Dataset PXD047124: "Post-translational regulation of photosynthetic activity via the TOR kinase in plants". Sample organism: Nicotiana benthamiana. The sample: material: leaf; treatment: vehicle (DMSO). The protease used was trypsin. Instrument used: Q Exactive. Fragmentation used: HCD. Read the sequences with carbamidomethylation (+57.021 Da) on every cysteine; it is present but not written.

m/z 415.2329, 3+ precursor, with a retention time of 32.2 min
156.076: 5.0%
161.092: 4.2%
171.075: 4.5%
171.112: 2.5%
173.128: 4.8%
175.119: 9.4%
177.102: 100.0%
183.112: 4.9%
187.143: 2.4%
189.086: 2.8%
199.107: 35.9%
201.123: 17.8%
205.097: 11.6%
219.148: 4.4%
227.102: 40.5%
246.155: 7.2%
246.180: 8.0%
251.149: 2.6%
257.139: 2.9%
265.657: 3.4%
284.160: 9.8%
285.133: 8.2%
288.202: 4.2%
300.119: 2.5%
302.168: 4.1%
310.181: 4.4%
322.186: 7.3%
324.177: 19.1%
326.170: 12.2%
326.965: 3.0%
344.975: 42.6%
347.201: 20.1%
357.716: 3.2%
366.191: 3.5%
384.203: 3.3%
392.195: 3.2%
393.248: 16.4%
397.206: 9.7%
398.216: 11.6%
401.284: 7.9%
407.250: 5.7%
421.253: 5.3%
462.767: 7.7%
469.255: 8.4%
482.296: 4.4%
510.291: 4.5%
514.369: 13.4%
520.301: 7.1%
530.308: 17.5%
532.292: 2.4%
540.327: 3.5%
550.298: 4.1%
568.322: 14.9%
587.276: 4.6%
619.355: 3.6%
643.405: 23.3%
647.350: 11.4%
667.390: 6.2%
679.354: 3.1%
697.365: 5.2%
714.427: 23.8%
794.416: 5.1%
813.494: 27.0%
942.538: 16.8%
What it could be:
#1 GFPEVALHFVK, probability 0.99
Modified residues: none | Elemental formula: C61H90N14O14 | Calculated mass: 1242.6761 Da | Explained intensity: 49% | Measured neutral mass: 1242.677 Da | Order not shown by the fragments: G1-F2, A6-L7, V10-K11
Matched peaks:
* 177.102 = a(2)
* 205.097 = b(2)
* 246.180 = y(2)
* 265.657 = y(4)++
* 322.186 = int ALH
* 326.170 = int PEV
* 347.201 = y(9)+++
* 357.716 = y(6)++
* 384.203 = int HFV
* 393.248 = y(3)
* 397.206 = int PEVA
* 398.216 = int LHF
* 407.250 = y(7)++
* 421.253 = int VALH
* 462.767 = y(8)-H2O++
* 469.255 = int ALHF
* 510.291 = int PEVAL
* 520.301 = y(9)++
* 530.308 = y(4)
* 647.350 = int PEVALH
* 714.427 = y(6)
* 813.494 = y(7)
* 942.538 = y(8)